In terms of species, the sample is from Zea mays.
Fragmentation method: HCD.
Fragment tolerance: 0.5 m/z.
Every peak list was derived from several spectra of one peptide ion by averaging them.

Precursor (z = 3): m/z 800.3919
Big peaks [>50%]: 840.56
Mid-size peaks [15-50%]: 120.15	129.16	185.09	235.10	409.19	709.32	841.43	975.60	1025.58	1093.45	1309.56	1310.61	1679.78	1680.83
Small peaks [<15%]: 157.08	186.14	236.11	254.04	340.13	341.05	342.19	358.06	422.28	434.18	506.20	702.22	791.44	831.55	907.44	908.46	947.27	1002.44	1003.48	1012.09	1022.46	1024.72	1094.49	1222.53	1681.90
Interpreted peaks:
ion	m/z
y3	422.28
y7	907.44
y8	1022.46
y9	1093.45
y10	1222.53
y11	1309.56
y15	1679.78
y15 2+	840.56
y17 2+	947.27
y18 2+	975.60
y19 2+	1025.58
b5	506.20
b8 2+	409.19
y15-H2O 2+	831.55
b7-H2O	702.22
F immonium	120.15
y9 M+1	1094.49
y11 M+1	1310.61
y15 M+1	1680.83
Top candidate: SVYVGN[+0.9840]VPSSVSEADLENEFKK
Confidence: 0.98
Modified residues: deamidation on N6
Intensity explained: 55%
Bonds covered: 11 of 21
Order not fixed by the main ion series: S1-Y3, N6-V7, S9-V11, L16-E19, F20-K22